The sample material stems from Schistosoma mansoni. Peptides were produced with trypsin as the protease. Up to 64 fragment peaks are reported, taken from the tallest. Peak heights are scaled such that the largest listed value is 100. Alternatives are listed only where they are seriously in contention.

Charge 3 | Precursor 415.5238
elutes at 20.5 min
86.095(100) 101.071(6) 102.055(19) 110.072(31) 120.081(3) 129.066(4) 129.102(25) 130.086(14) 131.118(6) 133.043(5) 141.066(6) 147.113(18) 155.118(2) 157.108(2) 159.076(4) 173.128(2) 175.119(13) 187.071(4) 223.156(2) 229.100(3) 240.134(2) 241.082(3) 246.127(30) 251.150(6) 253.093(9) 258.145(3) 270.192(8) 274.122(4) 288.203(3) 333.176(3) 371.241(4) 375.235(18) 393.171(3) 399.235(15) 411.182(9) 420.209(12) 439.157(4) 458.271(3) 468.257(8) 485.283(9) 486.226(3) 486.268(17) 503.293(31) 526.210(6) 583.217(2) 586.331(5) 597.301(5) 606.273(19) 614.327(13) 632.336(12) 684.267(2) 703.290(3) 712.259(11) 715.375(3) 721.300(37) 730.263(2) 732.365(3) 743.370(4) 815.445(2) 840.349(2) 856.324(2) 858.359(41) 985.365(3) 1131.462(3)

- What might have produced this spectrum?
  1. IC[Carbamidomethyl]LHDGESGEK, 99%

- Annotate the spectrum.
  immonium L/I (86.095) | immonium E (102.055) | immonium H (110.072) | y1-H2O (129.102) | y1-NH3 (130.086) | immonium C(cam) (133.043) | y1 (147.113) | GE-CO internal (159.076) | GE internal (187.071) | LH-CO internal (223.156) | a2 (246.127) | LH internal (251.150) | HD internal (253.093) | y2-H2O (258.145) | b2 (274.122) | y3 (333.176) | C[Carbamidomethyl]LH internal (411.182) | y4 (420.209) | HDGE internal (439.157) | y9++ (486.226) | C[Carbamidomethyl]LHD internal (526.210) | y6 (606.273) | y7-H2O (703.290) | y7 (721.300) | y8-H2O (840.349) | y8 (858.359)
Probable second peptide in the scan: RLESQEQSIR [z=3] - y1 (175.119) | b2 (270.192) | y2 (288.203) | y3 (375.235) | b3 (399.235) | b4 (486.268) | y4 (503.293) | b5 (614.327) | y5 (632.336) | b6 (743.370)